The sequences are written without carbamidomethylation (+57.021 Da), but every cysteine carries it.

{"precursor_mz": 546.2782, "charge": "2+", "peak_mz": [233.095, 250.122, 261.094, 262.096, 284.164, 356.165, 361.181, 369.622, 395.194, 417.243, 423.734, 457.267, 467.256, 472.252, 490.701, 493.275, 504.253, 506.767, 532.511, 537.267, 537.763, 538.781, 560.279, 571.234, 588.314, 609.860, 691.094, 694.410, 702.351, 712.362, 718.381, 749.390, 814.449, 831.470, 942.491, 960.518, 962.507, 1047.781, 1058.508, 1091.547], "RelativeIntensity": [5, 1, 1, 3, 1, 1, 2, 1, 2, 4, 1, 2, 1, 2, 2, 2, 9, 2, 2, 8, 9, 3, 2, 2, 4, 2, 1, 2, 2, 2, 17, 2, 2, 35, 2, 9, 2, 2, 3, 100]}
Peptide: MELK[hydroxyisobutyryl]NQSR (0.90)
PTMs: hydroxyisobutyrylation on K4
Calculated monoisotopic mass: 1090.5441 Da
Precursor mass error: -2.1 ppm
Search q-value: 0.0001
Measured neutral mass: 1090.542 Da
Order taken from the database: Q6-R8
What each peak is: 504.253 [y4], 718.381 [y5], 831.470 [y6], 960.518 [y7], 261.094 [b2], 588.314 [b4], 702.351 [b5], 814.449 [y6-NH3], 942.491 [y7-H2O], 472.252 [y7-NH3 2+], 356.165 [b3-H2O], 233.095 [a2], 537.267 [precursor-H2O 2+], 537.763 [precursor-NH3 2+], 1091.547 [precursor], 457.267 [int ELK[hydroxyisobutyryl]]

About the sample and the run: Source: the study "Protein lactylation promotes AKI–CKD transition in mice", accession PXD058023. The sample was obtained from Mus musculus. Recorded for this sample: material: kidney. Digestion enzyme: trypsin. Data acquired on timsTOF Pro. The software merged each recognised isotope cluster into one peak at charge 1.